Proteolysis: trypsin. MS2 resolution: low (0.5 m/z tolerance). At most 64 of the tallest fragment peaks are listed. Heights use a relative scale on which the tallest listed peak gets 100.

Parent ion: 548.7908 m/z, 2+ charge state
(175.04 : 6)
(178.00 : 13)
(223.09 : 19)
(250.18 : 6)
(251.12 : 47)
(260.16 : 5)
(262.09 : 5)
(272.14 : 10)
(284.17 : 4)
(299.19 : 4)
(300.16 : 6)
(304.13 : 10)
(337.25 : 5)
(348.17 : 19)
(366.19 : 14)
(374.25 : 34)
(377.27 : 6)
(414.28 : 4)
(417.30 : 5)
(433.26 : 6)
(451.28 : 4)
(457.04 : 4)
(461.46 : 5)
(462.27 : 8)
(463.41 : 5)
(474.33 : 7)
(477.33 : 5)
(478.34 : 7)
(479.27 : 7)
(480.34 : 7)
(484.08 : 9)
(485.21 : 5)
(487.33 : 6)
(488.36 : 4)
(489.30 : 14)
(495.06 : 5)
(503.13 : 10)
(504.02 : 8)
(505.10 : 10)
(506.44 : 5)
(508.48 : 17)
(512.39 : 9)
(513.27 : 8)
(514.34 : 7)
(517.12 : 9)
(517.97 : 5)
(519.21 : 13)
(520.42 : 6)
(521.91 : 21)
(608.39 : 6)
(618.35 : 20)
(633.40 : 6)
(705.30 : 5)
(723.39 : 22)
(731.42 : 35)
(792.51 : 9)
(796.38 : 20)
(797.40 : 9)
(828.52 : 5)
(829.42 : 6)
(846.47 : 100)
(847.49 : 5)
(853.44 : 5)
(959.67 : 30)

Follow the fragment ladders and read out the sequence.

Taking the precursor at m/z 548.7908 with its charge of 2+, we get a neutral mass of 1095.567 Da.

y series read C-terminus first; origin at water plus a proton (19.018):
y1 175.04: +156.02 = R
y3 374.25: +199.21 = a gap consistent with A + K/Q
y4 489.30: +115.05 = D
y5 618.35: +129.05 = E
y6 731.42: +113.07 = L/I
y7 846.47: +115.05 = D
y8 959.67: +113.20 = L/I
From the final y ion to the full peptide (MH+): 136.90 = H

b series, read from the N-terminus, beginning at a proton (1.007):
b2 251.12: +250.11 = a gap consistent with H + L/I, or S + Y
b3 366.19: +115.07 = D
b4 479.27: +113.08 = L/I
b5 608.39: +129.12 = E
b6 723.39: +115.00 = D
Between the last b ion and the whole peptide (MH+ - H2O): 355.17 = a gap, left open

Putting the steps together: HLDLED<gap 199.21>R. This is not a full sequence. Read L as L or I.

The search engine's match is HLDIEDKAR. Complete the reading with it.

Gap 199.21 -> KA (199.132)
The whole peptide comes to 1095.567 Da, against 1095.567 measured.

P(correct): 99%
Peak identities: 846.47 is y7 | 251.12 is b2 | 731.42 is y6 | 374.25 is y3 | 959.67 is y8 | 723.39 is b6 | 618.35 is y5 | 348.17 is b3-H2O | 223.09 is a2 | 489.30 is y4 | 366.19 is b3 | 480.34 is y8 2+ | 479.27 is b4 | 608.39 is b5 | 175.04 is y1 | 829.42 is y7-NH3 | 828.52 is y7-H2O | 705.30 is b6-H2O | 847.49 is y7 13C | 451.28 is a4